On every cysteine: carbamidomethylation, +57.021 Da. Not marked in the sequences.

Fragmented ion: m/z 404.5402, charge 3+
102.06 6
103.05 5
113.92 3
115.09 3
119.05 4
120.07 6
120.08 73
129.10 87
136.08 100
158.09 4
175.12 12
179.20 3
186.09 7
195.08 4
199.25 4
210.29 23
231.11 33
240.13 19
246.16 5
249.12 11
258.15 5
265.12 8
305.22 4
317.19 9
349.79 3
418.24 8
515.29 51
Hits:
- EFYEKPTAAR: secure
Modified residues: none | Error: +0.4 ppm | Share of listed intensity explained: 57% | Bond coverage: 5 of 9 | Organism: Cupriavidus necator
What each peak is:
102.06 6 a1
103.05 5 unknown
113.92 3 unknown
115.09 3 unknown
119.05 4 unknown
120.07 6 unknown
120.08 73 immonium F
129.10 87 unknown
136.08 100 immonium Y
158.09 4 y1-NH3
175.12 12 y1
179.20 3 unknown
186.09 7 unknown
195.08 4 unknown
199.25 4 unknown
210.29 23 unknown
231.11 33 unknown
240.13 19 unknown
246.16 5 y2
249.12 11 a2
258.15 5 y5 2+
265.12 8 unknown
305.22 4 unknown
317.19 9 y3
349.79 3 unknown
418.24 8 y4
515.29 51 y5

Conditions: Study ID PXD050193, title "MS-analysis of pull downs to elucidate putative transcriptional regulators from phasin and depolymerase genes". organism=Cupriavidus necator H16. Sample conditions: strain: Re2058/pCB113 (derived from H16); material: promoter pull-down eluate from crude protein extract; medium: mineral salts medium with canola oil and urea; treatment: promoter DNA pull-down. The peptides come from proteins digested with trypsin. The spectra were recorded on Q Exactive HF. Note that fragments of known charge are reported as if singly charged.